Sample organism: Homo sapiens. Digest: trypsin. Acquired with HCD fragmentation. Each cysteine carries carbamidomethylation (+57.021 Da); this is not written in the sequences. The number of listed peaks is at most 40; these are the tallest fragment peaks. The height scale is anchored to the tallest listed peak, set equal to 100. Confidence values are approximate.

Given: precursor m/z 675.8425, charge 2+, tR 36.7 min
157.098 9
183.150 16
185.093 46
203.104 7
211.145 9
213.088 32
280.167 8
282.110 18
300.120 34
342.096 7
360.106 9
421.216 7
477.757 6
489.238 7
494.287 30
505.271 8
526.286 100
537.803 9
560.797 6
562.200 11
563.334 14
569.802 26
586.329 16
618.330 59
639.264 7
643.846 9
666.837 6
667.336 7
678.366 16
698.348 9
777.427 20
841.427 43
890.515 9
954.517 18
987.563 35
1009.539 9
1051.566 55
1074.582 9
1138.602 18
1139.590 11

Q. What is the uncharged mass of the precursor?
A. Evaluating 2 × (m/z − 1.00728) gives 1349.670 Da.

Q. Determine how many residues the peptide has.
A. Residues: 11.

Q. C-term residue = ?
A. K, that is, lysine.

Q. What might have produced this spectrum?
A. DPSPLYDM[Oxidation]LRK (very strong, 99%)

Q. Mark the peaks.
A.
183.150 PL-CO internal
185.093 a2
211.145 PL internal
213.088 b2
282.110 b3-H2O
300.120 b3
421.216 y6(2+)
477.757 y7(2+)
489.238 PLYD internal
494.287 y8-CH4SO(2+)
526.286 y8(2+)
537.803 y9-CH4SO(2+)
560.797 y9-H2O(2+)
563.334 y4
569.802 y9(2+)
586.329 y10-CH4SO(2+)
618.330 y10(2+)
643.846 prec-CH4SO(2+)
666.837 prec-H2O(2+)
667.336 prec-H2O(2+) M+1
678.366 y5
777.427 y6-CH4SO
841.427 y6
890.515 y7-CH4SO
954.517 y7
987.563 y8-CH4SO
1051.566 y8
1138.602 y9

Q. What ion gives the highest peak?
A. The identity of the m/z 526.286 peak is y8(2+): the last 8 residues (PLYDMLRK), charge 2+.

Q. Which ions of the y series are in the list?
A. y4, y5, y6, y7, y8, y9 and y10.